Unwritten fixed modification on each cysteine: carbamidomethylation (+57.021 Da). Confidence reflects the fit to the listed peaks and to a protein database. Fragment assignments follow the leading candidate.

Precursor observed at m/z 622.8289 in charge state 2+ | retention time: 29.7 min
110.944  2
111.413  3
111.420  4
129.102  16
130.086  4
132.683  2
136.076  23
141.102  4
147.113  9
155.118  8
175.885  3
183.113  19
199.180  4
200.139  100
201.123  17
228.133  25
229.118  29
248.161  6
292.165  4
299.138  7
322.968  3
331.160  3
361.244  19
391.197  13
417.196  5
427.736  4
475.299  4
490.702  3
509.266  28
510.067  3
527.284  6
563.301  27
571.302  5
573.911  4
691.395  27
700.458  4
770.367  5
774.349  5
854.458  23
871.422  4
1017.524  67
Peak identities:
| m/z | ion |
|---|---|
| 147.113 | y1 +K |
| 248.161 | y2 +T |
| 361.244 | y3 +L |
| 563.301 | y5 +SD |
| 691.395 | y6 +K |
| 854.458 | y7 +Y |
| 427.736 | y7++ |
| 1017.524 | y8 +Y |
| 509.266 | y8++ |
| 228.133 | b2 +NI |
| 391.197 | b3 +Y |
| 129.102 | y1-H2O |
| 130.086 | y1-NH3 |
| 200.139 | a2 |
| 201.123 | int DL-CO |
| 229.118 | int DL |
| 292.165 | int YK |
| 331.160 | int KSD |
| 417.196 | int SDLT |
| 136.076 | imm(Y) |
Candidate sequences:
* NIYYKSDLTK | 99%
Molecular formula: C57H89N13O18 | From protein: Glycine N-methyltransferase (GNMT, Q14749) | Species: Homo sapiens | Measured neutral mass: 1243.643 Da | Residues whose order the peaks leave open: N1-I2, S6-D7

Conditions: The specimen is from Homo sapiens. For digestion, trypsin was used. Acquired with HCD fragmentation.